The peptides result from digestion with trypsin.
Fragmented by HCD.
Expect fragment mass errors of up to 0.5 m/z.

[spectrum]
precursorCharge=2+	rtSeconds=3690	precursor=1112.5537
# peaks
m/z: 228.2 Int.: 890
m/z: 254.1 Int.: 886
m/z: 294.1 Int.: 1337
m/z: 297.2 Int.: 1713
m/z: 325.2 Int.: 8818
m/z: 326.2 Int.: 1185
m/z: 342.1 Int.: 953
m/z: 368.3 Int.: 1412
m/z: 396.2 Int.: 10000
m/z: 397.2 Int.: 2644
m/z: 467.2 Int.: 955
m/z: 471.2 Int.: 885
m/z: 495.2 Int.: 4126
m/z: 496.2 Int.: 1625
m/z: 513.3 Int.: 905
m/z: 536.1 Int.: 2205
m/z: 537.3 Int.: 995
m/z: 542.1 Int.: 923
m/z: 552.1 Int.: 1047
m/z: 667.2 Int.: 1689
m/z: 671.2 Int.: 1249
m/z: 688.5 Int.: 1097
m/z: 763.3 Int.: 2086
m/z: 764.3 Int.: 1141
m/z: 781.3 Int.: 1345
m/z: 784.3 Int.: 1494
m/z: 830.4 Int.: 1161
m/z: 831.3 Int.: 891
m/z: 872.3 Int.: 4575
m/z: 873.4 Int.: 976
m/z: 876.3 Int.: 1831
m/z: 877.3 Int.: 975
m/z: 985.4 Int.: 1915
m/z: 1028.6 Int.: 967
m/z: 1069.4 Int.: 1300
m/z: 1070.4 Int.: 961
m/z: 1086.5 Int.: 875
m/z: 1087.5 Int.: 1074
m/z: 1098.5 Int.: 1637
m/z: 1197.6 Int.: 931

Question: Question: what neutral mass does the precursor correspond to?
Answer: It is 2223.093 Da, since (m/z − 1.00728) × 2 gives that value.

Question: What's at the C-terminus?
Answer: Lysine (K)

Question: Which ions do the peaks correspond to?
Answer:
- y2+, 294.1
- y4+, 536.1
- y5+, 667.2
- y6+, 830.4
- y8+, 1086.5
- b3+, 254.1
- b4+, 325.2
- b5+, 396.2
- b6+, 495.2
- b7+, 552.1
- b9+, 781.3
- y8-NH3+, 1069.4
- b9-H2O+, 763.3
- a4+, 297.2
- a5+, 368.3
- a6+, 467.2
- b5+ iso1, 397.2
- b6+ iso1, 496.2
- y4+ iso1, 537.3
- y8-NH3+ iso1, 1070.4

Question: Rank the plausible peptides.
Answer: [Gln->pyro-Glu]-QAAAAVGQTLLMQQYMNQFK
ID confidence: 99%

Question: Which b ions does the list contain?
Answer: b3, b4, b5, b6, b7 and b9.